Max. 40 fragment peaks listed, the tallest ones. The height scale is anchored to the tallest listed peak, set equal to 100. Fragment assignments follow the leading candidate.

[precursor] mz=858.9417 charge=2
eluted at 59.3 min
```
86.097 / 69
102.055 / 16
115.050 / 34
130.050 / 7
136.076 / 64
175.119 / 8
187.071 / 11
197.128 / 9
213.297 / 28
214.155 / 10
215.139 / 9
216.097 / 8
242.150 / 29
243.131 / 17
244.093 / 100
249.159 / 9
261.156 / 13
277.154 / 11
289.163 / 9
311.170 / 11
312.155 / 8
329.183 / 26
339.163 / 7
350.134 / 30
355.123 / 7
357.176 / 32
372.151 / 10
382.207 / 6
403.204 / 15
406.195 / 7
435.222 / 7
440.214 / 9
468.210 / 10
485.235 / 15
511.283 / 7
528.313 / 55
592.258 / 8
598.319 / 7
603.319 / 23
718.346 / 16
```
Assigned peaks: 175.119 y1 +R, 289.163 y2 +N, 403.204 y3 +N, 603.319 y5 +SL, 718.346 y6 +D, 115.050 b2 +GG, 244.093 b3 +E, 357.176 b4 +I, 485.235 b5 +Q, 598.319 b6 +L, 339.163 b4-H2O, 468.210 b5-NH3, 216.097 a3, 329.183 a4, 187.071 int GE, 197.128 int LT-H2O, 214.155 int IQ-CO, 215.139 int LT, 242.150 int IQ, 243.131 int EI, 86.097 Imm-L/I, 102.055 Imm-E
Peptide call: GGEIQLTDAIDSLNNR isolated at M+1, strong
PTMs: none
Elemental formula: C70H118N22O28
Calculated monoisotopic mass: 1714.8486 Da
Intensity explained: 62%
Backbone bonds with an ion: 10 of 15
Measured neutral mass: 1715.869 Da (M+1 peak)

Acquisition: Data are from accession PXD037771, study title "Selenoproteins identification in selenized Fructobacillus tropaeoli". The material is from Fructobacillus tropaeoli. Sample conditions: strain: CRL 2034; material: cell-free extract; medium: MRSf; time: 24 h growth; extract: size-exclusion chromatography selenium peak fraction, trypsin digest. Protease: trypsin. The mass spectrometer used was Q Exactive HF, with HCD as the fragmentation method.